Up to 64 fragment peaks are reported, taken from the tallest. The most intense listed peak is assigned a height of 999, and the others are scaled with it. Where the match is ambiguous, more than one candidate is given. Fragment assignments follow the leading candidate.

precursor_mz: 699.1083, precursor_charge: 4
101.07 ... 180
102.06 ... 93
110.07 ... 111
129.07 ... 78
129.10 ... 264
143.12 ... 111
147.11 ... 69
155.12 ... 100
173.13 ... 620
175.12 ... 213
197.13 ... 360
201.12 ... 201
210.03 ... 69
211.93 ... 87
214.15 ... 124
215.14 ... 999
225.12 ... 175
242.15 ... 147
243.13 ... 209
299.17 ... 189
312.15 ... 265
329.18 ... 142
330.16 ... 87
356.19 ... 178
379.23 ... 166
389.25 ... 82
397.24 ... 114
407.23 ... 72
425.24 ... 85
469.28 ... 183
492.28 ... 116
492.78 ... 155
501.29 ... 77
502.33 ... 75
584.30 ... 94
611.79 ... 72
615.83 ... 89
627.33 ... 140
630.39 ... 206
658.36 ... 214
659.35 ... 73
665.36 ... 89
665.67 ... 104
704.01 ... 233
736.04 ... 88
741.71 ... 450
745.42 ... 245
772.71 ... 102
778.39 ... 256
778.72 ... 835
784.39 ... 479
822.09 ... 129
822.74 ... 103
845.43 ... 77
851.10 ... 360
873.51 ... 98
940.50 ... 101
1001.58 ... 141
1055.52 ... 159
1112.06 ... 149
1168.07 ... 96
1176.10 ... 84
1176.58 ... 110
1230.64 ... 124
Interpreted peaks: 175.12 y1 | 389.25 y3 | 502.33 y4 | 630.39 y5 | 745.42 y6 | 873.51 y7 | 1001.58 y8 | 501.29 y8++ | 1230.64 y10 | 615.83 y10++ | 665.36 y11++ | 940.50 y15++ | 627.33 y15+++ | 665.67 y16+++ | 1055.52 y17++ | 704.01 y17+++ | 1112.06 y18++ | 741.71 y18+++ | 1176.10 y19++ | 784.39 y19+++ | 822.09 y20+++ | 851.10 y21+++ | 243.13 b2 | 330.16 b3 | 492.28 y8-H2O++ | 492.78 y8-NH3++ | 225.12 b2-H2O | 312.15 b3-H2O | 425.24 b4-H2O | 102.06 a1 | 215.14 a2 | 173.13 LS-CO internal | 201.12 LS internal | 214.15 IQ-CO internal | 242.15 IQ internal | 329.18 SIQ internal | 101.07 imm Q | 110.07 imm H
What it could be:
1. ELSIQIDDERQHVNDQKDQLTLR: firm
Formula: C116H193N37O43; Calculated mass: 2792.4053 Da; Mass error: -0.4 ppm; Explained intensity: 64%; Bond coverage: 16 of 22; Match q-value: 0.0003; Stretches of unproven order: E1-L2, E9-H12, N14-D15, T21-L22

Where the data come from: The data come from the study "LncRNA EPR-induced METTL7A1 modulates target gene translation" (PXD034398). Sample source (organism): Mus musculus. The digesting enzyme was trypsin. Run on Q Exactive.